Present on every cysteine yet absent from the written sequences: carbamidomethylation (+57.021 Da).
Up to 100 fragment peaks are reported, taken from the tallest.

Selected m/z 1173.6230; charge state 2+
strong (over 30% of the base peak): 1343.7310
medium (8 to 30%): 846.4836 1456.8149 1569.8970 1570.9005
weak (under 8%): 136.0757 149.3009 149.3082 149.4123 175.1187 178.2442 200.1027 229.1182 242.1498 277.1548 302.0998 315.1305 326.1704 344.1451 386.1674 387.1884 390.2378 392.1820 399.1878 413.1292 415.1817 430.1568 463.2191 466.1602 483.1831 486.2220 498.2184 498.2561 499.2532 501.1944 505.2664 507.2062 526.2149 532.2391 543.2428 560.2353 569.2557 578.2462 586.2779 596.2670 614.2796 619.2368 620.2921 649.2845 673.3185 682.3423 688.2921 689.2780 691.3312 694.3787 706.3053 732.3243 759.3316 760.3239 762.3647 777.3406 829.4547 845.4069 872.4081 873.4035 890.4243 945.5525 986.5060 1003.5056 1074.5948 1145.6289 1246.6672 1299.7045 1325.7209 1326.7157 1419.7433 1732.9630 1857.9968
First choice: AQADDLYLIPTAEVPVTNIFR - near certain
Elemental formula: C107H168N26O33; Calculated mass: 2345.2267 Da; Error: +2.0 ppm; Matched intensity: 77%; Backbone bonds with an ion: 13 of 20; Specificity: one end was not made by the enzyme; Stretches of unproven order: A1-Q2, A3-D4, P15-F20
Explained peaks: 1343.7310 (y12), 1456.8149 (y13), 846.4836 (y7), 1570.9005 (y14 M+1), 1569.8970 (y14), 1732.9630 (y15), 890.4243 (b8), 945.5525 (y8), 777.3406 (b7), 392.1820 (int(DLY)), 1326.7157 (y12-NH3), 415.1817 (int(ADDL)), 200.1027 (b2), 1325.7209 (y12-H2O), 1074.5948 (y9), 501.1944 (b5), 430.1568 (int(QADD)), 277.1548 (int(LY)), 1145.6289 (y10), 483.1831 (b5-H2O), 829.4547 (y7-NH3), 614.2796 (b6), 505.2664 (int(DLYL)), 386.1674 (b4), 873.4035 (b8-NH3), 872.4081 (b8-H2O), 344.1451 (int(DDL)), 390.2378 (int(LYL)), 596.2670 (b6-H2O), 175.1187 (y1), 315.1305 (int(QAD)), 302.0998 (int(ADD)), 1246.6672 (y11), 136.0757 (imm. Y), 399.1878 (int(PTAE)), 507.2062 (int(DDLY)), 1003.5056 (b9), 326.1704 (int(EVP)), 498.2561 (int(PTAEV)), 229.1182 (int(DL)), 759.3316 (b7-H2O)

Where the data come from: The biological source of the sample is Prevotella intermedia ATCC 25611 = DSM 20706. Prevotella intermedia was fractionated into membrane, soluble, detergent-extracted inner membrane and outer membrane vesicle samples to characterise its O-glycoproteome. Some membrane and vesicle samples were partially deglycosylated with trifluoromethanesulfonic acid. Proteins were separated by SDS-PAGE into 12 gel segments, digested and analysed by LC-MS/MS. Conditions of this sample: strain: ATCC 25611. Enzymatic digestion was performed using trypsin. The instrument was Orbitrap Fusion Lumos, and the fragmentation method was HCD.